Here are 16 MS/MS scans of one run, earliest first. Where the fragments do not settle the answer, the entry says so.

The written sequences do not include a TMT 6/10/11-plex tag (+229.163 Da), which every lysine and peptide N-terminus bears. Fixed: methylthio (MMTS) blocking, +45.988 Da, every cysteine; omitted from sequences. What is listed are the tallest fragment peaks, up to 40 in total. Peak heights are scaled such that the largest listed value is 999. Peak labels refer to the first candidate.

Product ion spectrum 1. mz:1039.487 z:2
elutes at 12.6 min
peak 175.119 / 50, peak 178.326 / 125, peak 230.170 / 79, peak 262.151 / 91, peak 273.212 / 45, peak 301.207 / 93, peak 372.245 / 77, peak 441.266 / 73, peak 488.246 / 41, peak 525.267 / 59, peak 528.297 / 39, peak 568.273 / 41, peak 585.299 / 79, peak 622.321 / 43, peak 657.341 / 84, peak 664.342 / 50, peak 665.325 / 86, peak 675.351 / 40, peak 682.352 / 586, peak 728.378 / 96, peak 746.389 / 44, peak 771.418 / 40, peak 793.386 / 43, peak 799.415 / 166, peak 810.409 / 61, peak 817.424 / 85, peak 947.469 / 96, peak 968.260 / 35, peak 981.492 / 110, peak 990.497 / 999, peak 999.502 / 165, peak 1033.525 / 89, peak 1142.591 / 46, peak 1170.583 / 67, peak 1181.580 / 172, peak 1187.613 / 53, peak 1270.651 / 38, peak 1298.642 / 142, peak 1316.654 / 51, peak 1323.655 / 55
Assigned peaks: y1 +R 175.119, y2 +S 262.151, y4 +PE 488.246, y5 +P 585.299, y6 +P 682.352, y7 +Q 810.409, y8 +H 947.469, y10 +PH 1181.580, y12 +AA 1323.655, b1 +A 301.207, b2 +A 372.245, y5-NH3 568.273, y6-H2O 664.342, y6-NH3 665.325, y7-NH3 793.386, b3-H3PO4 441.266, b4-H3PO4 528.297, b5-H3PO4 657.341, b6-H3PO4 728.378, b7-H3PO4 799.415, b9-H3PO4 1033.525, b10-H3PO4 1170.583, b11-H3PO4 1298.642, a1 273.212, parent-H3PO4++ 990.497, tag ion 230.170
Sequence: AAS[+79.9663]SEAAPHHQPPPESR
Chance of being right: 80%
Competing matches: AASS[+79.9663]EAAPHHQPPPESR, 15%

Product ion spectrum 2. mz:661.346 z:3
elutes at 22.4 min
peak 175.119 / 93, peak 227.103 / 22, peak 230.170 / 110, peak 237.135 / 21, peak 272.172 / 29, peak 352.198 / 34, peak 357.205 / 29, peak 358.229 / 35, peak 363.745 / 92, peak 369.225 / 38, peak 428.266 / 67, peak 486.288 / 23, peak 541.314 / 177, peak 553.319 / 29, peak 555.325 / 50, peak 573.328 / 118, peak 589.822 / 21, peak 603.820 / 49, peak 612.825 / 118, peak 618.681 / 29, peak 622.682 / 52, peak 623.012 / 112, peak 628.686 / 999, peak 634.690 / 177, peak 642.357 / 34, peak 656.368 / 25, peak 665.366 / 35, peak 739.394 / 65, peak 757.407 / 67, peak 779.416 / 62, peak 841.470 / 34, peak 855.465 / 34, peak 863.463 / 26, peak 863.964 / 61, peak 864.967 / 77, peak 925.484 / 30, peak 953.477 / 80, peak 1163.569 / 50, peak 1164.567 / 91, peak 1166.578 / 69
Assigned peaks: y1 +R 175.119, y5 555.325, y6 +S 642.357, y7 +H 779.416, b1 +Q 358.229, b2 +Q 486.288, y12-H3PO4++ 656.368, b5-H3PO4 739.394, b8-H3PO4++ 553.319, b10-H3PO4++ 665.366, b12-H3PO4++ 757.407, b14-H3PO4++ 855.465, parent-H3PO4+++ 628.686, tag ion 230.170
Sequence: QQSPS[+79.9663]PIRHSPSPVR
Chance of being right: 95%

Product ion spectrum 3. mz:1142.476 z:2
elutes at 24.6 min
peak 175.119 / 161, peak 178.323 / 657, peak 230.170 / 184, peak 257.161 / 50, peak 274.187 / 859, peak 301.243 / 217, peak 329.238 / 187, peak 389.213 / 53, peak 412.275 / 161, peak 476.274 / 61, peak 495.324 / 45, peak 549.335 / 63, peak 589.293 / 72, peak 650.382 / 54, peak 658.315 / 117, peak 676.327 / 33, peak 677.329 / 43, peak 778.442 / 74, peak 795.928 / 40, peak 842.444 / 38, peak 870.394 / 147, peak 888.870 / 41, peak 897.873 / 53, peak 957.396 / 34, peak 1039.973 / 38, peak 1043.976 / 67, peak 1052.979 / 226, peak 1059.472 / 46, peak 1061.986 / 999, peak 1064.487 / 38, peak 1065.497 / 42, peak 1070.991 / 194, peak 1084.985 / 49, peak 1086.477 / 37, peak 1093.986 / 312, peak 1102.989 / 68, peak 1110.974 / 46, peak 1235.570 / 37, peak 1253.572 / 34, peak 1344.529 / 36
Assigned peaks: y1 +R 175.119, y2 +V 274.187, y3 +D 389.213, y5 +AE 589.293, b1 +V 329.238, b2 +M[+15.9949] 476.274, b5 +HTQ 842.444, y2-NH3 257.161, y6-H3PO4 658.315, y8-H3PO4 870.394, y12-H3PO4 1344.529, b2-CH4SO 412.275, b3-CH4SO 549.335, b4-CH4SO 650.382, b5-CH4SO 778.442, a1 301.243, tag ion 230.170
Sequence: VM[+15.9949]HTQCHSTPDS[+79.9663]AEDVR
Chance of being right: 70%
Competing matches: VM[+15.9949]HTQCHST[+79.9663]PDSAEDVR, 15%; VM[+15.9949]HTQCHS[+79.9663]TPDSAEDVR, 10%

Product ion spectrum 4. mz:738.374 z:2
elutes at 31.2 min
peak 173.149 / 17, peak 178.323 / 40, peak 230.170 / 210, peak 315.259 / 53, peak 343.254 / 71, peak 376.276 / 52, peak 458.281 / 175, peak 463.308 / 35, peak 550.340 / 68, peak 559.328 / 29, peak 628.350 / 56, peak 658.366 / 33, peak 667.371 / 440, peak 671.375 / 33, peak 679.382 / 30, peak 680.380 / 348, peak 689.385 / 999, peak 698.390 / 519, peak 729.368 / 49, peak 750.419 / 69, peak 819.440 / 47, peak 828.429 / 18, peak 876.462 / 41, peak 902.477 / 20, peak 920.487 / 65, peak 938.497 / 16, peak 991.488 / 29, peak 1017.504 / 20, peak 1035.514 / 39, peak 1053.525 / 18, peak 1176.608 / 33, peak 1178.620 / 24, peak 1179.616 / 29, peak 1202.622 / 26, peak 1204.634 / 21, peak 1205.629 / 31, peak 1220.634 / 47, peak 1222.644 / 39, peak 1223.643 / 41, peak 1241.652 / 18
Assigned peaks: y1 +K 376.276, y2 +S 463.308, y3 +S 550.340, y4 +E 679.382, y5 +A 750.419, b1 +I 343.254, b2 +D 458.281, b3 +T 559.328, y6-H3PO4 819.440, y7-H3PO4 920.487, y8-H3PO4 1035.514, b4-H3PO4 628.350, b6-H3PO4 828.429, a1 315.259, parent-H3PO4++ 689.385, parent-H2O++ 729.368, tag ion 230.170
Sequence: IDTS[+79.9663]AESSK
Chance of being right: 99%
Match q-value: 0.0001

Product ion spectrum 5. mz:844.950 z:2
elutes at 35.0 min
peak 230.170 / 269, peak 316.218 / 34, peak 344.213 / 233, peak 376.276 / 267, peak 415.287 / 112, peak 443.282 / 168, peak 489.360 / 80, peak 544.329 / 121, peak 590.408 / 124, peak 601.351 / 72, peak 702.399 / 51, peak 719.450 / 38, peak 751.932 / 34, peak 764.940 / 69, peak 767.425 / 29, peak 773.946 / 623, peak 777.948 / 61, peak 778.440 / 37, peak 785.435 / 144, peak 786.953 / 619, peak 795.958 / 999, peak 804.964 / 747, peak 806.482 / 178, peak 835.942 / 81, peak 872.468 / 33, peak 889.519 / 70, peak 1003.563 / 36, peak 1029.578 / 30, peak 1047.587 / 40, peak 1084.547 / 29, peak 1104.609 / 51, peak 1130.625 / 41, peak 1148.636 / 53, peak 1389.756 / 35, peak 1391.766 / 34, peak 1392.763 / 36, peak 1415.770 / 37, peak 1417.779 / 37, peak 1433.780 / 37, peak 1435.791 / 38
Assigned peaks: y1 +K 376.276, y2 +I 489.360, y3 +T 590.408, y4 +E 719.450, y5 +S 806.482, b1 +N 344.213, b2 +V 443.282, b3 +T 544.329, b4 +G 601.351, b5 +T 702.399, y6-H3PO4 889.519, y8-H3PO4 1047.587, y9-H3PO4 1148.636, b6-H3PO4 785.435, b7-H3PO4 872.468, a1 316.218, a2 415.287, parent-H3PO4++ 795.958, parent-H2O++ 835.942, tag ion 230.170
Sequence: NVTGTT[+79.9663]SETIK
Chance of being right: 98%
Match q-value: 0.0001

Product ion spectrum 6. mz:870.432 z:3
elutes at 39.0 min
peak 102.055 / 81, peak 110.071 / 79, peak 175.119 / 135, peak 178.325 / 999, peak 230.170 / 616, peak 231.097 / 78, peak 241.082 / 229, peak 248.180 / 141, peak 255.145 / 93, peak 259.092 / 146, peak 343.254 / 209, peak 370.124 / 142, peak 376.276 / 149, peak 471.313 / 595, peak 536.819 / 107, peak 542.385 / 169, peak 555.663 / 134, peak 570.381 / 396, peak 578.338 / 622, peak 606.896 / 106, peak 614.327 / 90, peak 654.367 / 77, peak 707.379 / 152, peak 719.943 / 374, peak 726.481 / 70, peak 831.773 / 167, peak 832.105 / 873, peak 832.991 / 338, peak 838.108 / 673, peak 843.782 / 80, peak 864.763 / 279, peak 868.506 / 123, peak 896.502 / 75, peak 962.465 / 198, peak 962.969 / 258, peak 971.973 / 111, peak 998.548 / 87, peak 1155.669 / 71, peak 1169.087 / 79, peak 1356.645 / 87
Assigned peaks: y1 +R 175.119, y6 614.327, y8++ +KT 536.819, b1 +L 343.254, b2 +Q 471.313, b3 +V 570.381, b7 896.502, b11 1356.645, y2-NH3 255.145, y9-H3PO4 1155.669, y9-H3PO4++ 578.338, y11-H3PO4++ 707.379, a3 542.385, a7 868.506, parent-NH3+++ 864.763, Imm-E 102.055, tag ion 230.170
Sequence: LQVPGGDSDEET[+79.9663]KTPSASPR
Chance of being right: 45%
Competing matches: LQVPGGDSDEETKT[+79.9663]PSASPR, 40%

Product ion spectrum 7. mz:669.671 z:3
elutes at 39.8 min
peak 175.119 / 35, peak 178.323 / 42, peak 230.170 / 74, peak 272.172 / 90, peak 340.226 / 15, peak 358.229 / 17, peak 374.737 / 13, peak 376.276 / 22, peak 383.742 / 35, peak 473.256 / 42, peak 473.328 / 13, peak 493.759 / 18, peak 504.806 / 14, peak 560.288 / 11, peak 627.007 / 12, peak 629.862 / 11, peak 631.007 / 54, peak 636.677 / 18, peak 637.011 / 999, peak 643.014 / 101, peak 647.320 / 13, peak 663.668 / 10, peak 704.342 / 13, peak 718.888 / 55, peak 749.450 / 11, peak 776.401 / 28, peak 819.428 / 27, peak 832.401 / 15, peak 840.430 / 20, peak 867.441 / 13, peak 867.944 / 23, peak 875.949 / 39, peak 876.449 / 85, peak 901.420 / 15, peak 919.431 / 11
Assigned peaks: y1 +R 175.119, y3++ +FK 340.226, y4++ +S 383.742, y6++ +LE 504.806, b1 +Q 358.229, b2 +D 473.256, b3 +S 560.288, b4 +S 647.320, b5 +G 704.342, b6 +Q 832.401, y4-NH3 749.450, y4-H2O++ 374.737, y11-H3PO4++ 718.888, y12-H3PO4++ 776.401, b7-H3PO4 901.420, parent-H3PO4+++ 637.011, parent-H2O+++ 663.668, tag ion 230.170
Sequence: QDSSGQS[+79.9663]LESFKR
Chance of being right: 80%
Competing matches: QDSSGQSLES[+79.9663]FKR, 20%

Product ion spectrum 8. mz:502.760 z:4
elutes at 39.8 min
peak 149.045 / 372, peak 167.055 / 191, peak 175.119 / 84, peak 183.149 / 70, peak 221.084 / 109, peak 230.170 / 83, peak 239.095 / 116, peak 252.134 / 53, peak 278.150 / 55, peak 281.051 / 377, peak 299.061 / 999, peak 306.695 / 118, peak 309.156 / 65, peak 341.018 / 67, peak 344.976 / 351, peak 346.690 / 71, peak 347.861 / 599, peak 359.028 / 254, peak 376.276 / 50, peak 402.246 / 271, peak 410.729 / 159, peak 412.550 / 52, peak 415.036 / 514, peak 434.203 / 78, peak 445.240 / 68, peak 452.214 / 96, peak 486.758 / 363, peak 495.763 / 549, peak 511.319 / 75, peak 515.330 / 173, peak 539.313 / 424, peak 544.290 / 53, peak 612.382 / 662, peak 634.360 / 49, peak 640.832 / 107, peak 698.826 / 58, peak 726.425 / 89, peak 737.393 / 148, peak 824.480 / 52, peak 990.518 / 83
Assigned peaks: y1 +R 175.119, y3 +LN 402.246, y4 +L 515.330, y5 +P 612.382, y5++ 306.695, y6 +N 726.425, b3 +ATH 539.313, b6++ +PPS 410.729, b11++ 698.826, b7-H3PO4++ 445.240, b8-H3PO4 990.518, b8-H3PO4++ 495.763, b9-H3PO4++ 544.290, a3 511.319, int. PPN 309.156, tag ion 230.170
Sequence: ATHPPSS[+79.9663]TPPNPLLNR
Chance of being right: 65%
Competing matches: ATHPPSST[+79.9663]PPNPLLNR, 25%

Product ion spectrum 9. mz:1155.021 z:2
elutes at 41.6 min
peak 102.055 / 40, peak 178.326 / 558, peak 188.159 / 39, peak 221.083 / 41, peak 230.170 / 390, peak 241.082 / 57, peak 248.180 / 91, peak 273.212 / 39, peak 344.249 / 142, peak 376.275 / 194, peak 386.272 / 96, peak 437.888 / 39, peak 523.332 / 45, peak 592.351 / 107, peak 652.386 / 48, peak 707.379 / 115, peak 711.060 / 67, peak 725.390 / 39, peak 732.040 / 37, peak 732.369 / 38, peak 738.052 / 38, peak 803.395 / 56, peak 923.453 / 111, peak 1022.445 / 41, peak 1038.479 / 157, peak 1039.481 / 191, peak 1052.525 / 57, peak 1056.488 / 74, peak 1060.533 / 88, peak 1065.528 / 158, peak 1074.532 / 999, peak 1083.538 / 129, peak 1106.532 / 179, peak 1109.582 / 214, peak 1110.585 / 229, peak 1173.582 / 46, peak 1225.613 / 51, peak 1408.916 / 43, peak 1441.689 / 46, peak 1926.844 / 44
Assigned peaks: y1 +K 376.275, y3 +FE 652.386, y8 1173.582, b1 +R 386.272, b2 +H 523.332, b4 +SD 725.390, y8-CH4SO 1109.582, b3-H2O 592.351, b4-H2O 707.379, b6-H3PO4 923.453, b7-H3PO4 1038.479, Imm-E 102.055, tag ion 230.170, b7-H3PO4 iso1 1039.481, y8-CH4SO iso1 1110.585
Sequence: RHSDT[+79.9663]DDGPGM[+15.9949]YFEK
Chance of being right: 60%
Competing matches: RHS[+79.9663]DTDDGPGM[+15.9949]YFEK, 30%; RHSDTDDGPGM[+15.9949]Y[+79.9663]FEK, 5%

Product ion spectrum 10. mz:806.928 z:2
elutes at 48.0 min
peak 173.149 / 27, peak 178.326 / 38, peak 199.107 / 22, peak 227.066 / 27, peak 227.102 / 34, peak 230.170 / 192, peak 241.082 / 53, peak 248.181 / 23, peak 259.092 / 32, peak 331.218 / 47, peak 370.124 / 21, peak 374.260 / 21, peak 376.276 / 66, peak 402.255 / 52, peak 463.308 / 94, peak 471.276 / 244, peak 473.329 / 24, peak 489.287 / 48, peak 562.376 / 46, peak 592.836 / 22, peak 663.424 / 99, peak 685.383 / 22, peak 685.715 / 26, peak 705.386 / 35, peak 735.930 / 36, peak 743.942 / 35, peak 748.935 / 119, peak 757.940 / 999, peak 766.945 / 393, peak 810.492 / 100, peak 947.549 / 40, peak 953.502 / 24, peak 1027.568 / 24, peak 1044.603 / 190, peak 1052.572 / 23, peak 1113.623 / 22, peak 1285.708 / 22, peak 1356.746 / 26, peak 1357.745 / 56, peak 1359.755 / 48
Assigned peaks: y1 +K 376.276, y2 +S 463.308, y3 +V 562.376, y4 +T 663.424, y5 +F 810.492, y6 +H 947.549, y7 +P 1044.603, b1 +T 331.218, b2 +A 402.255, y7-NH3 1027.568, y8-H3PO4 1113.623, y9-H3PO4++ 592.836, b3-H3PO4 471.276, b5-H3PO4 705.386, b7-H3PO4 953.502, b8-H3PO4 1052.572, a2 374.260, parent-H3PO4++ 757.940, tag ion 230.170
Sequence: TAS[+79.9663]PHFTVSK
Chance of being right: 99%

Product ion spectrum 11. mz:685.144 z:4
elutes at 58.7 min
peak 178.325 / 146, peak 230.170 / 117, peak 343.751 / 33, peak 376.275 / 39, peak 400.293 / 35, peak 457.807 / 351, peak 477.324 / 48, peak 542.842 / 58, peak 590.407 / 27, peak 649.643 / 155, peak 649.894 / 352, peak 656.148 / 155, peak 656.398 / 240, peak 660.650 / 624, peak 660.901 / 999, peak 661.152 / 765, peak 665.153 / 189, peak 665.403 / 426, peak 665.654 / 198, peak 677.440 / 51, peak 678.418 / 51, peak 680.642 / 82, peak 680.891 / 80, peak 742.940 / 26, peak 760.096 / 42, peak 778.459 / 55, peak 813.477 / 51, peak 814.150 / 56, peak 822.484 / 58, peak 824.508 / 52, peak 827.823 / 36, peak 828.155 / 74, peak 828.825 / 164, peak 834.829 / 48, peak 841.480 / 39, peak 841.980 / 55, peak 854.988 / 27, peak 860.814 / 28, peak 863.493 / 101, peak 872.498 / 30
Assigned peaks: y1 +K 376.275, y2 +T 477.324, y3 +L 590.407, y4 +S 677.440, y5 +F 824.508, y8++ +SSK 678.418, y9++ +E 742.940, y10++ +A 778.459, b2++ +VK 343.751, b3++ +I 400.293, b4++ +D 457.807, y12-H3PO4++ 863.493, b6-H3PO4++ 542.842, parent-H3PO4++++ 660.650, parent-H2O++++ 680.642, parent-NH3++++ 680.891, tag ion 230.170, parent-H3PO4++++ iso1 660.901, parent-H3PO4++++ iso2 661.152
Sequence: VKIDTS[+79.9663]AESSKFSLTK
Chance of being right: 70%
Competing matches: VKIDT[+79.9663]SAESSKFSLTK, 25%

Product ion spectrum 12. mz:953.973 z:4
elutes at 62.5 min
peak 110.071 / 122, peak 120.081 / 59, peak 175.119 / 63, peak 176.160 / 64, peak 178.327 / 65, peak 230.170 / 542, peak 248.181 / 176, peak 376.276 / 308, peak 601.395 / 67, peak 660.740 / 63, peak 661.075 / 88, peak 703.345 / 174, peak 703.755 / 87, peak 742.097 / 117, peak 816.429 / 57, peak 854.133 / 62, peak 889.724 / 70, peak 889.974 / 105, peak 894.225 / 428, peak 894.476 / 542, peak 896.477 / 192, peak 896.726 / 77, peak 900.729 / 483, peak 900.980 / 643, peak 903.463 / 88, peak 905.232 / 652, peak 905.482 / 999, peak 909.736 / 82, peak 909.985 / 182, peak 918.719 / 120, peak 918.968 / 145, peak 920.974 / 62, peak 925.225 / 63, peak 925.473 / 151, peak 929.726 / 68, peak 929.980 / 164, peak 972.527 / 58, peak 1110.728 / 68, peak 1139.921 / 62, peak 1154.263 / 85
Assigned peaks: none made
Sequence: unassigned

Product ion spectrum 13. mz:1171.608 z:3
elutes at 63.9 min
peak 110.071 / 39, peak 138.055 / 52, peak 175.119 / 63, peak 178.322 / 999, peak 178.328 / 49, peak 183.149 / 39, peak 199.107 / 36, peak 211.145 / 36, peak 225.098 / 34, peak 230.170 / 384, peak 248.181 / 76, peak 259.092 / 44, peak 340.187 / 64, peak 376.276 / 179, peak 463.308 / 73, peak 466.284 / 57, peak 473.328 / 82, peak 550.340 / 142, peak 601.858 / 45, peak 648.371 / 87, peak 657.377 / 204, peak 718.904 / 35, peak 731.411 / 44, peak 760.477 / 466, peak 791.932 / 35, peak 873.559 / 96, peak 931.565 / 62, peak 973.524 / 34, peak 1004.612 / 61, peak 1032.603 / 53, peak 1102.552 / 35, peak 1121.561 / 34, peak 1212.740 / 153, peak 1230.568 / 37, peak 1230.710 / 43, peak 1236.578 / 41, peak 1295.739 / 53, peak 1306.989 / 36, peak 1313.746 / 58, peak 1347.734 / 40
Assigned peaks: y1 +K 376.276, y2 +S 463.308, y3 +S 550.340, y5 +PI 760.477, y6 +I 873.559, y9 +PLE 1212.740, b5 931.565, b5++ 466.284, b6 +T 1032.603, b8 +PT 1230.710, b9-H3PO4 1313.746, b9-H3PO4++ 657.377, a6 1004.612, int. PLE 340.187, tag ion 230.170
Sequence: AGSKETPTT[+79.9663]PS[+79.9663]PEGVTAAPLEIPISSK
Chance of being right: 70%
Competing matches: AGSKETPTT[+79.9663]PSPEGVT[+79.9663]AAPLEIPISSK, 15%

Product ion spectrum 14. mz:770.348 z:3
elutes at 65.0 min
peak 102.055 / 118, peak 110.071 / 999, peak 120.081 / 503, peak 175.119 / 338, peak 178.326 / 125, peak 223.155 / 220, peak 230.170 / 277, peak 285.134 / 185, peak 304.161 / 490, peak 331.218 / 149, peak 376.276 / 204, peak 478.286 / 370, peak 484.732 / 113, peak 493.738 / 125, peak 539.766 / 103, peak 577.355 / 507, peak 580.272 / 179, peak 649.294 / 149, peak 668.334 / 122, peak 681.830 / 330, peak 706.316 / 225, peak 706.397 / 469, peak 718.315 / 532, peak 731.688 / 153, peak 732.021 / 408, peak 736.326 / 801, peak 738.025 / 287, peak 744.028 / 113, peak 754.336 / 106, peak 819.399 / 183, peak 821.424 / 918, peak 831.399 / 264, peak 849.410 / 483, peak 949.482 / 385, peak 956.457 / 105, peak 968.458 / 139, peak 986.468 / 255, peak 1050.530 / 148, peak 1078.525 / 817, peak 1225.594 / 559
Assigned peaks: y1 +R 175.119, y2 +E 304.161, y4 +FE 580.272, b1 +T 331.218, b2 +F 478.286, b3 +V 577.355, b4 +E 706.397, b5 +D 821.424, b6 +Q 949.482, b7 +E 1078.525, b8 +F 1225.594, b9++ +H 681.830, y5-H3PO4 649.294, y6-H3PO4 736.326, y7-H3PO4 849.410, y8-H3PO4 986.468, y8-H3PO4++ 493.738, a7 1050.530, int. FH 285.134, Imm-E 102.055, Imm-H 110.071, Imm-F 120.081, tag ion 230.170
Sequence: TFVEDQEFHISS[+79.9663]FEER
Chance of being right: 95%

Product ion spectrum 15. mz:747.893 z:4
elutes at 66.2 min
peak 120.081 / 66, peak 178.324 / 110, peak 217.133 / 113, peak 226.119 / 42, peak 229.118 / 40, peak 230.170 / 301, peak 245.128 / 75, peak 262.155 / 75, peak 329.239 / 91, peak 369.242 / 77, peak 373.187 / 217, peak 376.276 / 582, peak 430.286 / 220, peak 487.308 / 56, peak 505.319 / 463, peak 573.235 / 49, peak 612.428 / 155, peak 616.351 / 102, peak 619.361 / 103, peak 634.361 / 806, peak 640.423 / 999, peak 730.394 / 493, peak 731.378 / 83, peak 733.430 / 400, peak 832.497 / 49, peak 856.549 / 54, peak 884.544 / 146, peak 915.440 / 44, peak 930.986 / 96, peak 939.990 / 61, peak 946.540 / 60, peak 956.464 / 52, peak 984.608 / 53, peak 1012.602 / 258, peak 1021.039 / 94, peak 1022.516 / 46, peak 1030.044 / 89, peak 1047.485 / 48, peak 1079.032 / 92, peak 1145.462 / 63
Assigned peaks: y1 +K 376.276, y2 +E 505.319, y3 +E 634.361, y4 +V 733.430, y5 +V 832.497, y6 +N 946.540, b1 +V 329.239, b2 +T 430.286, b4 +PL 640.423, b6 +PF 884.544, b7 +Q 1012.602, b17++ 1079.032, y2-H2O 487.308, y3-H2O 616.351, y15-H3PO4++ 939.990, b15-H2O++ 956.464, b17-H3PO4++ 1030.044, a4 612.428, a6 856.549, a7 984.608, int. PF-CO 217.133, int. QP 226.119, int. VE 229.118, int. PF 245.128, int. PFQ 373.187, Imm-F 120.081, tag ion 230.170
Sequence: VTPLPFQPQAS[+79.9663]SHETLNVVEEK
Chance of being right: 40%
Competing matches: VTPLPFQPQASS[+79.9663]HETLNVVEEK, 40%; VTPLPFQPQASSHET[+79.9663]LNVVEEK, 20%

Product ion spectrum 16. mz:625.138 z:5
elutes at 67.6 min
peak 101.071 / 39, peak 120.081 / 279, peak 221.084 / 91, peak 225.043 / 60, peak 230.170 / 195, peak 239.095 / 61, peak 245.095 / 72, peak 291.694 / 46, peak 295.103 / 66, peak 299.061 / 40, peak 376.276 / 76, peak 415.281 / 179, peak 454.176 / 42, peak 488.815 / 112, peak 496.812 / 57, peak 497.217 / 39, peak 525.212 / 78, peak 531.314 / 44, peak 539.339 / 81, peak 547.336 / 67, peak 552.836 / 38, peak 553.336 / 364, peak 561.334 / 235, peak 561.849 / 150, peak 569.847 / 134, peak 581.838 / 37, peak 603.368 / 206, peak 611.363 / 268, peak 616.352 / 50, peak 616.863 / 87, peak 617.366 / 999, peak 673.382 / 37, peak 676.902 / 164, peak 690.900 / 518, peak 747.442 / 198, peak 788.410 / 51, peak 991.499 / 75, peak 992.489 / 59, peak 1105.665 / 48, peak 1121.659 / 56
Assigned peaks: y1 +K 376.276, y8++ 561.849, b3++ +KIE 415.281, b4++ +F 488.815, b5 +E 1105.665, b5++ 553.336, y8-H2O++ 552.836, b11-H2O++ 991.499, Imm-F 120.081, tag ion 230.170
Sequence: KIEFEEY[+79.9663]DFFIIVSSGRFK
Chance of being right: 50%
Competing matches: KIEFEEYDFFIIVSS[+79.9663]GRFK, 20%; KIEFEEYDFFIIVS[+79.9663]SGRFK, 20%

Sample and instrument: The sample analysed here came from Mus musculus. Sample details: strain: C57BL/6J; material: quadriceps muscle; extract: TiO2 phosphopeptide enrichment (acetyl-lysine flow-through); sex: male; mixed groups: young, aged, aged + Corylin, pooled reference. Proteins were subjected to digestion with trypsin. Spectra were acquired on Orbitrap Fusion Lumos.